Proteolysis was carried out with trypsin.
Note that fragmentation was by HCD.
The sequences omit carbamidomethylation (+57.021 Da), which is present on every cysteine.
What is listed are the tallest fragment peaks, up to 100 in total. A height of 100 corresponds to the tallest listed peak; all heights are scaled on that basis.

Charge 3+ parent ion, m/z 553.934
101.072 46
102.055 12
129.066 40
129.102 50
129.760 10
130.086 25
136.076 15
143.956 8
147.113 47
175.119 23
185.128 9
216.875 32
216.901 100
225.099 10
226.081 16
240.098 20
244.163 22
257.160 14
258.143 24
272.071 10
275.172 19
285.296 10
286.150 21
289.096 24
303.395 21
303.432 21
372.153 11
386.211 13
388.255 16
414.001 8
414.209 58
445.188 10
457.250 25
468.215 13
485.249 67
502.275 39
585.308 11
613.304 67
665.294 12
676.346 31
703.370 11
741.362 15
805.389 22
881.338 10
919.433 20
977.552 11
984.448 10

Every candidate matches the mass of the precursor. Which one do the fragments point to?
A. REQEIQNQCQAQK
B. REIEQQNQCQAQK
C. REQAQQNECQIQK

Answer: C
The b and y ions that match come to 4 for A, 3 for B and 12 for C.

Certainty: 0.99
Peak annotations: imm. Q 101.072, imm. E 102.055, y1-H2O+ 129.102, y1-NH3+ 130.086, y1+ 147.113, y2-H2O+ 257.160, y2-NH3+ 258.143, y2+ 275.172, b2+ 286.150, int. CQ 289.096, int. QNE 372.153, a3+ 386.211, y3+ 388.255, b3+ 414.209, a4+ 457.250, b4-NH3+ 468.215, b4+ 485.249, a5+ 585.308, b5+ 613.304, y5+ 676.346, b6+ 741.362, y6+ 805.389, y7+ 919.433, b8+ 984.448